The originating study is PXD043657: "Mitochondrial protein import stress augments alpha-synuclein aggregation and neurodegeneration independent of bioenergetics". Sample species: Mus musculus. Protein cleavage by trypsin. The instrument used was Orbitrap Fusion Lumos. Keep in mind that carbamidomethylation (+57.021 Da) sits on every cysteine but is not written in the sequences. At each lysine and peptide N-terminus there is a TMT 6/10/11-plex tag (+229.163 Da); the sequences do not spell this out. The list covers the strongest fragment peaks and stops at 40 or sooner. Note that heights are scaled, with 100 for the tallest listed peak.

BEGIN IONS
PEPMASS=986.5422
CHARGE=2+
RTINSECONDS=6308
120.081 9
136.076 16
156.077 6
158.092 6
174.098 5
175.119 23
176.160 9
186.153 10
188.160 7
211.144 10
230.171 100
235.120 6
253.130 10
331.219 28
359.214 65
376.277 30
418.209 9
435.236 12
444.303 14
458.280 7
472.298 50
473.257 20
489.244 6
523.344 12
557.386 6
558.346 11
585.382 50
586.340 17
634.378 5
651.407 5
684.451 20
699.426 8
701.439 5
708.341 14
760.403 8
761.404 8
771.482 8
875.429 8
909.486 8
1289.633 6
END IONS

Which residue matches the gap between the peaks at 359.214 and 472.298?
The gap equals 113.084 and corresponds to leucine or isoleucine (L/I), which has a residue mass of 113.084.

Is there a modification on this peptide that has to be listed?
No, nothing to report.

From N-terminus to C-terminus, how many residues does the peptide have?
12 amino acid residues.

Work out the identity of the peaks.
376.277 is y1 +K; 523.344 is y2 +F; 651.407 is y3 +Q; 909.486 is y5 +EE; 359.214 is b1 +E; 472.298 is b2 +L; 585.382 is b3 +L; 684.451 is b4 +V; 771.482 is b5 +S; 634.378 is y3-NH3; 331.219 is a1; 444.303 is a2; 557.386 is a3; 120.081 is immonium F; 136.076 is immonium Y; 230.171 is cleaved tag

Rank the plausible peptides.
ELLVSYEEEQFK
Conf.: 99%

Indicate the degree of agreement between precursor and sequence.
theoretical_mz=986.5376; error=+4.7 ppm.

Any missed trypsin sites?
Count: 0.

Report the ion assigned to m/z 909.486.
The ion y5 accounts for m/z 909.486: the last 5 residues (EEQFK), charge 1+.